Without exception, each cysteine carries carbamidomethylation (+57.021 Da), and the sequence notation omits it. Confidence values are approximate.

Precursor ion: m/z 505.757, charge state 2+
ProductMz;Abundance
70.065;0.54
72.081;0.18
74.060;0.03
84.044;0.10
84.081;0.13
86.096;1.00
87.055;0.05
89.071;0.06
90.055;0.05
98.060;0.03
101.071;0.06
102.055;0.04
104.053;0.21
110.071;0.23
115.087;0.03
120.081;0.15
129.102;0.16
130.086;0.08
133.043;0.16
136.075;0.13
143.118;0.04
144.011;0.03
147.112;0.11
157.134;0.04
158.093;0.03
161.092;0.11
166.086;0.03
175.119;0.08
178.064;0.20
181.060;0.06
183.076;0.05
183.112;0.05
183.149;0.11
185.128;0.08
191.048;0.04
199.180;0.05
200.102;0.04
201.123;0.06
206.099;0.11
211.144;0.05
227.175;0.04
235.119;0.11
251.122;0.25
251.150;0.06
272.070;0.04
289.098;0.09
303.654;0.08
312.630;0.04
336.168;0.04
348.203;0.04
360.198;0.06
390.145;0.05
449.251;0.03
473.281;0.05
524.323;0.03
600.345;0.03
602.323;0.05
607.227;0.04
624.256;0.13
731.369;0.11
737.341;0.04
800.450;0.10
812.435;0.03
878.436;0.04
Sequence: CQTPHLLAA - 0.99
Intensity explained: 45%
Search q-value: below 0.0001
Taxon: Homo sapiens
Ion assignments:
90.06 → y1
161.09 → y2
524.32 → y5
289.10 → b2
390.15 → b3
624.26 → b5
312.63 → b5^2
737.34 → b6
272.07 → b2-NH3
607.23 → b5-NH3
133.04 → a1
336.17 → int TPH
348.20 → int PHL
449.25 → int TPHL
70.07 → Imm-P
74.06 → Imm-T
84.04 → Imm-Q-NH3
86.10 → Imm-L/I
101.07 → Imm-Q
110.07 → Imm-H

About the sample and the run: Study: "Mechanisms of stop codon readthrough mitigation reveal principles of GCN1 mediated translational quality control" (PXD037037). The study covers Caenorhabditis elegans and Homo sapiens. The proteins underwent trypsin digestion. The instrument in this experiment was Q Exactive HF; ions were fragmented by HCD.